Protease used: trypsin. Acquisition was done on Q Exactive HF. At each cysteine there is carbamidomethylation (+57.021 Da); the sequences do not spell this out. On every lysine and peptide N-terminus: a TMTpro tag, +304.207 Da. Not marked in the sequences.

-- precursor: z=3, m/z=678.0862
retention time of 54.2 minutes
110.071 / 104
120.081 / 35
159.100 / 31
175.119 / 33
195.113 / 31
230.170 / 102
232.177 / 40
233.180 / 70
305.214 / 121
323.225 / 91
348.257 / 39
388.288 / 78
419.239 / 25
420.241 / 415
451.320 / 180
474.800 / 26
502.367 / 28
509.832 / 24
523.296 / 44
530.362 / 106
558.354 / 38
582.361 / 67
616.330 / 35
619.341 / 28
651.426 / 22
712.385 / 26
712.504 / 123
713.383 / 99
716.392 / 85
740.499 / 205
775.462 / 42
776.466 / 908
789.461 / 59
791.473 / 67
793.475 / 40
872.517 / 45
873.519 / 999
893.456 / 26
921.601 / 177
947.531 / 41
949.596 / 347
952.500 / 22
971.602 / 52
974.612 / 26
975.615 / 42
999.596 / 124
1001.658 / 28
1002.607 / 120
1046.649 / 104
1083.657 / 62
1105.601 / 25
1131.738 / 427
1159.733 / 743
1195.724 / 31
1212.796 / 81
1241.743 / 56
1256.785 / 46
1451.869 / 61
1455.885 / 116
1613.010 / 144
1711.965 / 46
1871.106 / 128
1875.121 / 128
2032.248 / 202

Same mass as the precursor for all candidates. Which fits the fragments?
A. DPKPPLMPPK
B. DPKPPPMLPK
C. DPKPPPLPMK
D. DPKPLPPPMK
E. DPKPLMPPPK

D = DPKPLPPPMK.

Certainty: firm, 99%
Explained peaks:
* 873.519 = y5
* 776.466 = y4
* 1159.733 = b5
* 1131.738 = a5
* 420.241 = b1
* 949.596 = b3
* 740.499 = int PKPL
* 2032.248 = precursor
* 451.320 = y1
* 921.601 = a3
* 1613.010 = y9
* 305.214 = intact tag
* 530.362 = int PK
* 1046.649 = b4
* 582.361 = y2
* 791.473 = b9++
* 1083.657 = y7
* 1256.785 = b6
* 195.113 = int PP
* 502.367 = int PK-CO